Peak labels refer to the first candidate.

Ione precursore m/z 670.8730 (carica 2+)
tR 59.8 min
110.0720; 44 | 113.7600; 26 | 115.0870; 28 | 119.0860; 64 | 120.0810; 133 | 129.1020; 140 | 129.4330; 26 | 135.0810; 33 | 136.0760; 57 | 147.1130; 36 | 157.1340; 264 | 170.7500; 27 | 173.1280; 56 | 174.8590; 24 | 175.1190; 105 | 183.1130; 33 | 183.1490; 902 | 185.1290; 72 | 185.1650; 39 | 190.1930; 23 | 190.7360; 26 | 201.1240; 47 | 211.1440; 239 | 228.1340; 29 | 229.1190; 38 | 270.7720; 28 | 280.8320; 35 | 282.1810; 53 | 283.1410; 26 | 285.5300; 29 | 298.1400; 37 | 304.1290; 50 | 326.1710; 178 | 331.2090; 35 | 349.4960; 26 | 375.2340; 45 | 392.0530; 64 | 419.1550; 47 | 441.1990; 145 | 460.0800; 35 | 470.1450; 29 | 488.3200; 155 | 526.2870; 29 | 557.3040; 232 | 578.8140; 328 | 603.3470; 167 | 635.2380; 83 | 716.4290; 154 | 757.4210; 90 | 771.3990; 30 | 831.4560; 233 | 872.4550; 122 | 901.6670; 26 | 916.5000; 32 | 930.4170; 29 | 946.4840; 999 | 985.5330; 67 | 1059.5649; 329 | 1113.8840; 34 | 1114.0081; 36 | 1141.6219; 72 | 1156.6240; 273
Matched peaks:
y1 +R 175.1190
y3 +TV 375.2340
y4 +L 488.3200
y5 +D 603.3470
y6 +L 716.4290
y7 +D 831.4560
y8 +D 946.4840
y9 +I 1059.5649
y10 +P 1156.6240
y10++ 578.8140
b2 +AL 185.1290
b3 +P 282.1810
a2 157.1340
internal-TV-CO 173.1280
internal-TV-H2O 183.1130
internal-LP-CO 183.1490
internal-TV 201.1240
internal-LP 211.1440
internal-ID 229.1190
internal-PID 326.1710
internal-PIDD 441.1990
Suggested sequence: ALPIDDLDLTVR
Match confidence: almost certain, 99%
Elemental formula: C59H101N15O20 | Theoretical neutral mass: 1339.7347 Da | Error: -2.4 ppm | Intensity explained: 70% | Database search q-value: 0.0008 | From protein: DNA-directed RNA polymerase subunit alpha (rpoA, P9WGZ1) | Organism: Mycobacterium tuberculosis | Neutral mass: 1339.731 Da

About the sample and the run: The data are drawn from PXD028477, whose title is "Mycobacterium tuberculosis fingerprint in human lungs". Organisms in this study: Homo sapiens and Mycobacterium tuberculosis H37Rv. The protease used was trypsin. The data come from Q Exactive HF-X.